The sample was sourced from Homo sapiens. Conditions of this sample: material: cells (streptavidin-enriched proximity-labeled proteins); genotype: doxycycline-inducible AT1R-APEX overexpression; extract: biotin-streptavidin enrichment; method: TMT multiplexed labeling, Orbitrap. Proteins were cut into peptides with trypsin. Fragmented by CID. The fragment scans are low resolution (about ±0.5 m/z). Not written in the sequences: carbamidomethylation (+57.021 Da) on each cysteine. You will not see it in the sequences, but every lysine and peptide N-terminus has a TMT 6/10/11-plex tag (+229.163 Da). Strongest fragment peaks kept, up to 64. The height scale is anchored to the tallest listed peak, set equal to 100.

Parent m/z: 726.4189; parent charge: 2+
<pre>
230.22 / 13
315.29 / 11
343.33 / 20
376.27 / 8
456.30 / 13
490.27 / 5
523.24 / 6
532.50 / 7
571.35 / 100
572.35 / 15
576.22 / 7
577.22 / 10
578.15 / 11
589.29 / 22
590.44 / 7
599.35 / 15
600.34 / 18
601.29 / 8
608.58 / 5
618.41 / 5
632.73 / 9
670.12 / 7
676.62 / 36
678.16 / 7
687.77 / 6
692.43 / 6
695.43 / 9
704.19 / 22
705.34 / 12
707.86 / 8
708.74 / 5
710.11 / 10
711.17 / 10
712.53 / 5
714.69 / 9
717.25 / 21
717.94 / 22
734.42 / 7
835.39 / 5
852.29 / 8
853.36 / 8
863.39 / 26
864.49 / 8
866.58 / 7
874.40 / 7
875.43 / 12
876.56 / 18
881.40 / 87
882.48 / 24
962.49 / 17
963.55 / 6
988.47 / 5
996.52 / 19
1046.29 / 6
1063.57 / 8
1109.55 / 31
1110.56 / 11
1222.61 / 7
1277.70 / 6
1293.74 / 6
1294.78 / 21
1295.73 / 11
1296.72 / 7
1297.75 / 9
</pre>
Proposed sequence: ILDYEVTLTR - 99%
Mass error: -0.1 ppm | Taxon: Homo sapiens | Neutral mass: 1450.823 Da | Residues the ladder does not order: L8-T9
Assignments:
490.27: y4
589.29: y5
881.40: y7
996.52: y8
1109.55: y9
343.33: b1
456.30: b2
571.35: b3
734.42: b4
863.39: b5
962.49: b6
1063.57: b7
1277.70: b9
315.29: a1
835.39: a5
717.25: precursor-H2O++
590.44: y5 iso1
882.48: y7 iso1
963.55: b6 iso1
1110.56: y9 iso1